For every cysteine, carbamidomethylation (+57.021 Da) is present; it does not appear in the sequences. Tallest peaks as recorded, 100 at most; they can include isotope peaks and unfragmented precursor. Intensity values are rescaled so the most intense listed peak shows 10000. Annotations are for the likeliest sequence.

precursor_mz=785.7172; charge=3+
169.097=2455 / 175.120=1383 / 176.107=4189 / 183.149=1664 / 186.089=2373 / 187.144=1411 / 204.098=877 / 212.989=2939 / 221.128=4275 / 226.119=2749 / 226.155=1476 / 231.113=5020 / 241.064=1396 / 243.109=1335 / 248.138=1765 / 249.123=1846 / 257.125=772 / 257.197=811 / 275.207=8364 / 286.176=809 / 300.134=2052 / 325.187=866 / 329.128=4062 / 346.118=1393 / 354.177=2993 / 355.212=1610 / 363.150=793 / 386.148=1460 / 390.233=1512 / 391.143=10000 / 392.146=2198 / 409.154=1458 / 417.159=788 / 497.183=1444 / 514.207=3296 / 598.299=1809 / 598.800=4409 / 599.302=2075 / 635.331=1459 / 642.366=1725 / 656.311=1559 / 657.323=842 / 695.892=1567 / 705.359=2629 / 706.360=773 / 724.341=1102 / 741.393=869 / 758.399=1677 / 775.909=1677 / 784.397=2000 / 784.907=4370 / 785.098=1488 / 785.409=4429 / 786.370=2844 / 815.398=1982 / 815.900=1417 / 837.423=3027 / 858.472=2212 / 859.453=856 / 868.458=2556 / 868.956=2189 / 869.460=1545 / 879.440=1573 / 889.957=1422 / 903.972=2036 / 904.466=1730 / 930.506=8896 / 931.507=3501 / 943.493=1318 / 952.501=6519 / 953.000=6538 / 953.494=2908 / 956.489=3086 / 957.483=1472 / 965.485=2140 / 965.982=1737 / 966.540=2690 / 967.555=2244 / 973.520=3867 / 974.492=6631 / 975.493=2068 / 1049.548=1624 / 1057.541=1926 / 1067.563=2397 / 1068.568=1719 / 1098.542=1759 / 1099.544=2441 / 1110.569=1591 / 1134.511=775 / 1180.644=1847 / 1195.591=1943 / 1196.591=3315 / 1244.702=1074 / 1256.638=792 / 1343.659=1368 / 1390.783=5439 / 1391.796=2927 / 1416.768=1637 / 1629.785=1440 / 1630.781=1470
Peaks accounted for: no ion series assigned
Peptide call: no reliable match
Observed mass: 2354.130 Da

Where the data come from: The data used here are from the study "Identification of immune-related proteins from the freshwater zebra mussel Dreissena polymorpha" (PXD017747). The biological material was derived from Dreissena polymorpha. The digest was prepared with trypsin. Analysis was carried out on Q Exactive HF.